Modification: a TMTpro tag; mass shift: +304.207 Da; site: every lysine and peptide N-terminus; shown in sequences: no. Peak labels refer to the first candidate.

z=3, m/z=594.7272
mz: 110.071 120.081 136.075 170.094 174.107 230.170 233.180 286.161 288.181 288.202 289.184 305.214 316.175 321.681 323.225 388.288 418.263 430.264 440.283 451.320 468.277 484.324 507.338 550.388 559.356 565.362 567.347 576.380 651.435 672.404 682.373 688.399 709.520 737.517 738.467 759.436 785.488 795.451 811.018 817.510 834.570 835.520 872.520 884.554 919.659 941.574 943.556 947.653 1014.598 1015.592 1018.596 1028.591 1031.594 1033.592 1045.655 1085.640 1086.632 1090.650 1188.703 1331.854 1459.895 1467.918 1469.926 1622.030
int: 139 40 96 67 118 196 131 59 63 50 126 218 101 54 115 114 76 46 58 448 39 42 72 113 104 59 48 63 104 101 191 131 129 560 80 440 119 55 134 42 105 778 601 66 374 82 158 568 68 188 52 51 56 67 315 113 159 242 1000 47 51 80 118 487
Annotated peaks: [(305.214, "tag ion"), (418.263, "y5++"), (451.320, "y1+"), (550.388, "y2+"), (651.435, "y3+"), (709.520, "a1+"), (737.517, "b1+"), (738.467, "y4+"), (817.510, "y5-H2O+"), (834.570, "b2+"), (835.520, "y5+"), (919.659, "a3+"), (947.653, "b3+"), (1045.655, "y7+"), (1331.854, "b7+")]
Ranking:
#1 KPIPSTVK	confident
Modifications: only the fixed ones; Precursor mass error: +0.1 ppm; Share of listed intensity explained: 37%; Bonds covered: 7 of 7; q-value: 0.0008; From protein: Collagen alpha-3(IV) chain (Col4a3, Q9QZS0); Protein positions: 1643-1650; Precursor neutral mass: 1781.160 Da; Order not shown by the fragments: none

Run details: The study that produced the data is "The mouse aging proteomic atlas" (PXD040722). The sample originates from Mus musculus. Conditions of this sample: strain: C57BL/6J; genotype: wild type; mixed in run: ages 6, 15, 24 and 30 months. The digesting enzyme was trypsin. MS used: Orbitrap Fusion Lumos.